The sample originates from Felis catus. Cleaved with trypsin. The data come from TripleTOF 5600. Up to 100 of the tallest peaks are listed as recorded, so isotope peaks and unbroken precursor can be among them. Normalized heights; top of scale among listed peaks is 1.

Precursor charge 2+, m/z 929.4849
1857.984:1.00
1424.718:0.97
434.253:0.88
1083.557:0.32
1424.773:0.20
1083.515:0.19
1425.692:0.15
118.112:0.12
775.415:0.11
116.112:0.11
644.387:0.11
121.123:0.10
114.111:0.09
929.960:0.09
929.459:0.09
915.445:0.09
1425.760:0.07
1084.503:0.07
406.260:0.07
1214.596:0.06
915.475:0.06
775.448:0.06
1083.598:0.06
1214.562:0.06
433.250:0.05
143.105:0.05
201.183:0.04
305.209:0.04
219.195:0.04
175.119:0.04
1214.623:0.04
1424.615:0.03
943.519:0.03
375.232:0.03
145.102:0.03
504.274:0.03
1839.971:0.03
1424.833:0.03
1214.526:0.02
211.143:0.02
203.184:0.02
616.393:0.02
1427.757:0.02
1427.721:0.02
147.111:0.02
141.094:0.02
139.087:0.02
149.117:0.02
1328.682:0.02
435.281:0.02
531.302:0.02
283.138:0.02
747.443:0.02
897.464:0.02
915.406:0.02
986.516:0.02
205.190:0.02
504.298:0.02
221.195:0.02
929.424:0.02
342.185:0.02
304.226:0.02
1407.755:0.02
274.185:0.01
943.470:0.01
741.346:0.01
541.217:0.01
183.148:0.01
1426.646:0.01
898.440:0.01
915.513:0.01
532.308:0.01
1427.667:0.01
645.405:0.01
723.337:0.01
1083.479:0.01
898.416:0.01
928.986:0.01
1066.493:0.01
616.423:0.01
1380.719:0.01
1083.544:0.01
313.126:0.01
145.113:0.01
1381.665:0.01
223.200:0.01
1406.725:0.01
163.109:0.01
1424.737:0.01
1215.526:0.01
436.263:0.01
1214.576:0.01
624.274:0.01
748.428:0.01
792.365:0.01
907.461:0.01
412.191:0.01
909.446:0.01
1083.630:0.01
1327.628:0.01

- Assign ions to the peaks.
  y13 1424.718, b1 434.253, tag reporter 118.112, b4 775.415, tag reporter 116.112, b3 644.387, tag reporter 114.111, y8 915.445, a1 406.260, cleaved tag 305.209, y1 175.119, b6 943.519, y3 375.232, y4 504.274, int(PI) 211.143, a3 616.393, b2 531.302, int(PGQ) 283.138, int(PIM) 342.185, y2 274.185, int(PI-CO) 183.148, b2 isotope 532.308, y8-NH3 898.416, y10-NH3 1066.493, y10 1083.544, y11 1214.576

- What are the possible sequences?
  [iTRAQ8plex]-EPIMPAPGQEETVR (confidence 0.99)

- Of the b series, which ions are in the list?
  b1, b2, b3, b4 and b6.

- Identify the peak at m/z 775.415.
  The ion b4 accounts for m/z 775.415: the first 4 residues (EPIM), charge 1+.

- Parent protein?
  LIM zinc-binding domain-containing protein (LPP, A0ABI8AAJ6), residues 566 to 579.